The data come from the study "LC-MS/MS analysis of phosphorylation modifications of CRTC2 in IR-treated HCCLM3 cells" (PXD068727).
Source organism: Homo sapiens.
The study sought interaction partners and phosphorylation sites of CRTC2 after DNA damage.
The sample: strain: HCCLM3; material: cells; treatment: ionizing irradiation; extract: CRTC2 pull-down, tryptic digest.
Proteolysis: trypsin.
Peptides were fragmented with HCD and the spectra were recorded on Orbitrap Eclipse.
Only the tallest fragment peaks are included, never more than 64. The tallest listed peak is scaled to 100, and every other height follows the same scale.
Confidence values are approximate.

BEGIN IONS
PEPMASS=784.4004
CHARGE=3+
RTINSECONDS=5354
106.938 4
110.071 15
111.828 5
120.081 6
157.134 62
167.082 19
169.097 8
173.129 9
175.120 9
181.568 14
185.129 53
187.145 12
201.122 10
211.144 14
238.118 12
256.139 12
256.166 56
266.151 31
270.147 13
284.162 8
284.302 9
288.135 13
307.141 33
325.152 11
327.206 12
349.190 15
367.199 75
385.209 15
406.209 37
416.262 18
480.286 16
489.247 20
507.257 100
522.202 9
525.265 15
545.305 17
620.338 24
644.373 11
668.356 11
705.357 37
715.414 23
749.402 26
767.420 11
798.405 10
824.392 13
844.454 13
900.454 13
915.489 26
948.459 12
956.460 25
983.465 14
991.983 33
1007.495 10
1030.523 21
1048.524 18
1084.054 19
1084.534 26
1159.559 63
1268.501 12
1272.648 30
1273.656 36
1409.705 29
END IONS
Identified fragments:
175.120  y1
416.262  y3
545.305  y4
644.373  y5
715.414  y6
844.454  y7
915.489  y8
1030.523  y9
1159.559  y10
1272.648  y11
1409.705  y12
705.357  y12++
798.405  y14++
956.460  y17++
991.983  y18++
1048.524  y19++
185.129  b2
256.166  b3
983.465  y18-NH3++
157.134  a2
110.071  imm H
1273.656  y11 isotope
Best candidate: ALALANSDSVHIEDAEAVEQLR (confidence 99%)
Modifications: none; Error: +1.2 ppm; Intensity explained: 46%; Cleavages seen: 16 of 21; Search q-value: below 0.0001; Source protein: Steroid hormone receptor ERR1 (ESRRA, P11474); Location: 331-352; Organism: Homo sapiens; Stretches of unproven order: A1-L2, N6-D8, S9-V10, Q20-L21